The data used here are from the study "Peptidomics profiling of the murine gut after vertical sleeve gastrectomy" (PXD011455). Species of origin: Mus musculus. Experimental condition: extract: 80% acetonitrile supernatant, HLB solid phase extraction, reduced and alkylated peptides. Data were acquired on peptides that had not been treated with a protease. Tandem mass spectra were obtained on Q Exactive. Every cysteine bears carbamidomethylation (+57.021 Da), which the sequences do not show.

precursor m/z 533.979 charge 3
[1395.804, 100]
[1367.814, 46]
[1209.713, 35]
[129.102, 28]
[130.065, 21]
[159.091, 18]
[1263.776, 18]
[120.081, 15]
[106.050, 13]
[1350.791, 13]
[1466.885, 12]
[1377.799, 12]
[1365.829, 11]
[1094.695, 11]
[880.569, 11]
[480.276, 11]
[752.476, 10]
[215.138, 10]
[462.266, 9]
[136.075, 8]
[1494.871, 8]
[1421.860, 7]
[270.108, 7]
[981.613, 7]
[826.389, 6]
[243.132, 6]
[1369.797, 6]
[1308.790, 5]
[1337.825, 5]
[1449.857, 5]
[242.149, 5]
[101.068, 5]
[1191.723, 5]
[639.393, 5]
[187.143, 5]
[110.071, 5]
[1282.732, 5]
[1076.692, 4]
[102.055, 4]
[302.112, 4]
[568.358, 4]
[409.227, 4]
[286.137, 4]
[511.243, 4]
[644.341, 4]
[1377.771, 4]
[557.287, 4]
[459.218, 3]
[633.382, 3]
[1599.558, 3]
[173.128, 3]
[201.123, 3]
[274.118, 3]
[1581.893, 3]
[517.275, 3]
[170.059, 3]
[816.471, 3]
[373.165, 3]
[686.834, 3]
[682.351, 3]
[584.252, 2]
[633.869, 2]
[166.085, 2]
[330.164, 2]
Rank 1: [Acetyl]-AGRKLALKTIDWVS (confident, 99%)
Intensity explained: 55% | Cleavages seen: 9 of 13 | Source protein: ATP synthase peripheral stalk subunit d, mitochondrial (Atp5pd, Q9DCX2) | Residues: 2-15 | Taxon: Mus musculus | Measured neutral mass: 1598.915 Da | Residues the ladder does not order: A1-L5
Ions assigned:
- y1+, 106.050
- imm. W, 159.091
- int TI-CO, 187.143
- int TI, 215.138
- int DW-CO, 274.118
- int DW, 302.112
- int TID, 330.164
- b5+, 568.358
- b6+, 639.393
- b7+, 752.476
- b8+, 880.569
- b9+, 981.613
- b10-H2O+, 1076.692
- b10+, 1094.695
- b11-H2O+, 1191.723
- b11+, 1209.713
- a12+, 1367.814
- b12-H2O+, 1377.799
- b12+, 1395.804
- a13+, 1466.885
- b13+, 1494.871